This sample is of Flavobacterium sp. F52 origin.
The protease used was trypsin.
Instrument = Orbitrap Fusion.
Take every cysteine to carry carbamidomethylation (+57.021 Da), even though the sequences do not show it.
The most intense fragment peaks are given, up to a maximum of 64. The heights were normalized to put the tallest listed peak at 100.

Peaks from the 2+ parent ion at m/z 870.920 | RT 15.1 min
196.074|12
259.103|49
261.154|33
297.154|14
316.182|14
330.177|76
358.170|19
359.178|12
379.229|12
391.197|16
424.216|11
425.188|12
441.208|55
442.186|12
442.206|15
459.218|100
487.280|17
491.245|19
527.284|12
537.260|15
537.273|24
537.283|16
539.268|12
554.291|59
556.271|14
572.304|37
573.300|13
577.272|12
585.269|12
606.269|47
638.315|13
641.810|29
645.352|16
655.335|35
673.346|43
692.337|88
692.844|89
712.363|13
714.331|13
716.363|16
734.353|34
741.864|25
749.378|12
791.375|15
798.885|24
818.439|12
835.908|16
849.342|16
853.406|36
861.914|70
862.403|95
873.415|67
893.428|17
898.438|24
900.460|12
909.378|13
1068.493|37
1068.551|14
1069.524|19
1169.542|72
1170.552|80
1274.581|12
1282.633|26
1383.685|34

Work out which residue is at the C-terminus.
Lysine, i.e. K.

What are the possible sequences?
  GSNVTITGNYKDTENK: high

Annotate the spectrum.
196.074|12 [none]
259.103|49 [b3]
261.154|33 [y2]
297.154|14 [none]
316.182|14 [none]
330.177|76 [a4]
358.170|19 [b4]
359.178|12 [none]
379.229|12 [none]
391.197|16 [none]
424.216|11 [none]
425.188|12 [none]
441.208|55 [b5-H2O]
442.186|12 [b5-NH3]
442.206|15 [none]
459.218|100 [b5]
487.280|17 [none]
491.245|19 [y4]
527.284|12 [none]
537.260|15 [none]
537.273|24 [none]
537.283|16 [none]
539.268|12 [none]
554.291|59 [b6-H2O]
556.271|14 [none]
572.304|37 [b6]
573.300|13 [none]
577.272|12 [none]
585.269|12 [y10^2]
606.269|47 [y5]
638.315|13 [none]
641.810|29 [y11^2]
645.352|16 [a7]
655.335|35 [b7-H2O]
673.346|43 [b7]
692.337|88 [y12^2]
692.844|89 [y12^2 iso1]
712.363|13 [b8-H2O]
714.331|13 [none]
716.363|16 [y6-H2O]
734.353|34 [y6]
741.864|25 [y13^2]
749.378|12 [none]
791.375|15 [none]
798.885|24 [y14^2]
818.439|12 [none]
835.908|16 [none]
849.342|16 [none]
853.406|36 [none]
861.914|70 [precursor-H2O^2]
862.403|95 [precursor-NH3^2]
873.415|67 [none]
893.428|17 [none]
898.438|24 [none]
900.460|12 [none]
909.378|13 [none]
1068.493|37 [y9]
1068.551|14 [none]
1069.524|19 [none]
1169.542|72 [y10]
1170.552|80 [y10 iso1]
1274.581|12 [none]
1282.633|26 [y11]
1383.685|34 [y12]

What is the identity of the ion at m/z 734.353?
The m/z 734.353 peak is y6, meaning the last 6 residues (KDTENK), charge 1+.

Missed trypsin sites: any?
Yes, 1; the enzyme did not cut after K11.

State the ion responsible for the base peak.
The annotation at m/z 459.218 is b5, which stands for the first 5 residues (GSNVT), charge 1+.

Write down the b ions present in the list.
b3, b4, b5, b6 and b7.